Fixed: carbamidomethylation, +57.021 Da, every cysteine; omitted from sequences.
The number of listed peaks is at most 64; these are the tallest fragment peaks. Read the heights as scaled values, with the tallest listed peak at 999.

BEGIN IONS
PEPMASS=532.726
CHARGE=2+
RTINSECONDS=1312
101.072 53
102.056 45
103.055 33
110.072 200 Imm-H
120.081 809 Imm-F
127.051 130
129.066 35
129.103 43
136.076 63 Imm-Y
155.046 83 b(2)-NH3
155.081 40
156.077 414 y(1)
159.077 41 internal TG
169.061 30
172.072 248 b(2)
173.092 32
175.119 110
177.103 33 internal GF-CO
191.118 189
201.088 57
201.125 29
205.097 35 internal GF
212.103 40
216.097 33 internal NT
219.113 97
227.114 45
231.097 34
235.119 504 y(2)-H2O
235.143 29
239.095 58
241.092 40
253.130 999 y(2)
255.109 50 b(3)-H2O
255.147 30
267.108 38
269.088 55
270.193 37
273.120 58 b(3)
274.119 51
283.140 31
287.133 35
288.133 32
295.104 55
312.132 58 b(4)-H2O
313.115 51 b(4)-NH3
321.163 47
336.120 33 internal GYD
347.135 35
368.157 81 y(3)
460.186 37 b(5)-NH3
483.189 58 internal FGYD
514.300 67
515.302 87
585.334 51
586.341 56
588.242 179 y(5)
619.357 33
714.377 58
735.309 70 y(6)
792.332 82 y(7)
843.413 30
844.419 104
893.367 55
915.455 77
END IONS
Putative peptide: GNTGFGYDPH
Chance of being right: 99%
Calculated mass: 1063.4359 Da
Cleavages seen: 7 of 9
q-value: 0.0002
Termini: one end was not made by the enzyme
Order taken from the database: G1-N2, G6-Y7

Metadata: Digest: trypsin. Measured on Q Exactive HF (HCD).